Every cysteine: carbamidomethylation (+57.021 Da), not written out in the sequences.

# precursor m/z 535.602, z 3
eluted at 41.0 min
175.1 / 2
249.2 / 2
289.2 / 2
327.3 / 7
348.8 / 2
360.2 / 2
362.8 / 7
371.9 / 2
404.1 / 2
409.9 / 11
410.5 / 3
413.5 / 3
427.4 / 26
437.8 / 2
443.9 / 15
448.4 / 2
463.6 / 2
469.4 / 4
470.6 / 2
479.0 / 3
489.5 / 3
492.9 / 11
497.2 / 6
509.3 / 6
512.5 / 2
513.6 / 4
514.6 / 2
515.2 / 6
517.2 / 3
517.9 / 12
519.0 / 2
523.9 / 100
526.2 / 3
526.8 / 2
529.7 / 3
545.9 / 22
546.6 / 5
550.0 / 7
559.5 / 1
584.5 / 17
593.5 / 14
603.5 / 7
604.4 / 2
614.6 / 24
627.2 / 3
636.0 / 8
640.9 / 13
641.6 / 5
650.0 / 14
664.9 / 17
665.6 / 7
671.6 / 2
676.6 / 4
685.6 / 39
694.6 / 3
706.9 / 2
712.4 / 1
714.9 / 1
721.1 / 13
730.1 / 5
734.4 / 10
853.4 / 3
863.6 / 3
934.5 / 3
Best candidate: EFTHRAEMNSLAAK (high, 99%)
Modified residues: none
Elemental formula: C68H109N21O22S
Calculated monoisotopic mass: 1603.7777 Da
Bond coverage: 10 of 13
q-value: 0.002
Identified fragments: {"y3": 289.2, "b3-H2O": 360.2, "y11^3": 409.9, "b7-H2O^2": 427.4, "y12^3": 443.9, "y5": 489.5, "b8-H2O^2 or y13^3": 492.9, "b4-H2O": 497.2, "b4": 515.2, "y10^2": 545.9, "b10-H2O^2": 593.5, "y6": 603.5, "y6 iso1": 604.4, "y11^2": 614.6, "b11-H2O^2": 650.0, "y12^2": 664.9, "b12-H2O^2": 685.6, "b12^2": 694.6, "b13-H2O^2": 721.1, "y7": 734.4, "b7-H2O": 853.4, "y8": 863.6, "y9": 934.5}

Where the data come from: Sample details: material: root nodule bacteroids. Digestion: trypsin. Mass spectrometer: LTQ Orbitrap. Fragmentation method: CID. Fragment m/z values are accurate only to about 0.5.